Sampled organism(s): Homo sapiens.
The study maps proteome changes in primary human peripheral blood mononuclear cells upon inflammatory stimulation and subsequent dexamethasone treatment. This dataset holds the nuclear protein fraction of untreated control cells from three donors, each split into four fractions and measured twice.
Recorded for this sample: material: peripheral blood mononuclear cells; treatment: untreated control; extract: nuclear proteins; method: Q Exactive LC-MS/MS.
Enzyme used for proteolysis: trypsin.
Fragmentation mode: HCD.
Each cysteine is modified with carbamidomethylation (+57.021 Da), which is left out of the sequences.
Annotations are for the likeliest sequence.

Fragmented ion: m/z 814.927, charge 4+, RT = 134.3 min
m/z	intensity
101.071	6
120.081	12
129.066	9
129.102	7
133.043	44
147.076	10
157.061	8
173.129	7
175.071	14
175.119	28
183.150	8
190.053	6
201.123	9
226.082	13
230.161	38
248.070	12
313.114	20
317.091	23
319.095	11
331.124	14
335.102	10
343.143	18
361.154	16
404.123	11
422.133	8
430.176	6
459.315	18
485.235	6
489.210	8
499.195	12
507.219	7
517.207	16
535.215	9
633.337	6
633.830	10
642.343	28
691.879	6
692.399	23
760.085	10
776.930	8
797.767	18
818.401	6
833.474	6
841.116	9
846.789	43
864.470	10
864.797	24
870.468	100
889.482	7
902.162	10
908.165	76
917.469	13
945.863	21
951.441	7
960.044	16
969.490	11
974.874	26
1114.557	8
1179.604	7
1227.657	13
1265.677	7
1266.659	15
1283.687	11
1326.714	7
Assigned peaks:
ion	m/z
y1 +R	175.119
y3 +KR	459.315
y3^2+	230.161
y11	1283.687
y11^2+	642.343
y12^2+ +V	691.879
y14^2+ +GI	776.930
y15^2+ +L	833.474
y18^2+ +PGV	960.044
y19^3+ +R	692.399
y22^3+ +NSD	797.767
y23^3+ +F	846.789
y24^3+ +A	870.468
y25^3+ +I	908.165
y26^3+ +L	945.863
y27^3+ +S	974.874
b2 +SS	175.071
b3 +C	335.102
b4 +S	422.133
b5 +L	535.215
y11-H2O	1265.677
y11-NH3	1266.659
y11-H2O^2+	633.337
y11-NH3^2+	633.830
b2-H2O	157.061
b3-H2O	317.091
b4-H2O	404.123
b5-H2O	517.207
a2	147.076
int SL-CO	173.129
int SL	201.123
int SC	248.070
int CSL-H2O	343.143
int CSL	361.154
imm Q	101.071
imm F	120.081
imm C(cam)	133.043
What it could be:
  SSCSLIAFNSDRPGVLGIVPLQGQGEDKRR [99%]
Modified residues: only the fixed ones
Share of listed intensity explained: 73%
Bonds covered: 15 of 29
Protein's organism: Homo sapiens
Order not fixed by the main ion series: N9-D11, P13-V15, G17-I18, P20-D27, K28-R29